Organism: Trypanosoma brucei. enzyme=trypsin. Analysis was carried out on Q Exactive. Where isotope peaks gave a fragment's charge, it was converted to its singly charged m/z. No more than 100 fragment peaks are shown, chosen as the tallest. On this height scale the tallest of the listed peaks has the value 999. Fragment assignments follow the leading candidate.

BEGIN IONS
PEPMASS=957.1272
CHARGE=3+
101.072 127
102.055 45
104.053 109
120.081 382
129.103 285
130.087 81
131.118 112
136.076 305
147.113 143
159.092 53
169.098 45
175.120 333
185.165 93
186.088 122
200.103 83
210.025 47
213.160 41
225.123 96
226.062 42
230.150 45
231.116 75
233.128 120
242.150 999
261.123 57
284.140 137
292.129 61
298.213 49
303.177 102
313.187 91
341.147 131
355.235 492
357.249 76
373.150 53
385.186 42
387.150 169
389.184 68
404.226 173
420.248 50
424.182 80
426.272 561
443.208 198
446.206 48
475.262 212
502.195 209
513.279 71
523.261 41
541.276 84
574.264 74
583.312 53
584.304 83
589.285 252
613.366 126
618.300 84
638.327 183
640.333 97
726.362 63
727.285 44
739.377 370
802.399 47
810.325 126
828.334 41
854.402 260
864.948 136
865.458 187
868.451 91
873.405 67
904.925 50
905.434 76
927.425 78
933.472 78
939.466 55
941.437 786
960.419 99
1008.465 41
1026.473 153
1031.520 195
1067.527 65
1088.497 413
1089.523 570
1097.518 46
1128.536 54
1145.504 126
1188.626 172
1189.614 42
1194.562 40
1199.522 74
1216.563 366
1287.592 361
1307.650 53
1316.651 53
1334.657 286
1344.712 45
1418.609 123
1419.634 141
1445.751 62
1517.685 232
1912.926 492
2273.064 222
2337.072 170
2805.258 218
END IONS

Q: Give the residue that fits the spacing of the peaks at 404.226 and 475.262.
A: The spacing comes out at 71.036. That corresponds to alanine (A), residue mass 71.037.

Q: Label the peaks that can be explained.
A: 242.150: b2 | 941.437: y8 | 426.272: b4 | 355.235: b3 | 1088.497: y9 | 120.081: imm. F | 739.377: y6 | 1216.563: y10 | 1287.592: y11 | 175.120: y1 | 136.076: imm. Y | 1334.657: b13-H2O | 854.402: y7 | 475.262: y4 | 638.327: y5 | 404.226: y3 | 387.150: internal-PSSD | 341.147: internal-PNE | 101.072: imm. Q | 104.053: imm. M | 303.177: y2 | 640.333: internal-PNETVV | 225.123: b2-NH3 | 313.187: internal-QIA | 200.103: internal-AQ | 231.116: internal-VM | 1199.522: y10-NH3 | 102.055: imm. E | 169.098: internal-AP

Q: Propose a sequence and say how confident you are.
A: IQIAPSSDPNETVVMAQFSDTYATQR
Match probability: 99%

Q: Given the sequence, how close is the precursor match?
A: Compared with the calculated m/z (957.1273), the error amounts to -0.1 ppm.

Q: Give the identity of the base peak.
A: Peak at m/z 242.150, assigned b2: the first 2 residues (IQ), charge 1+.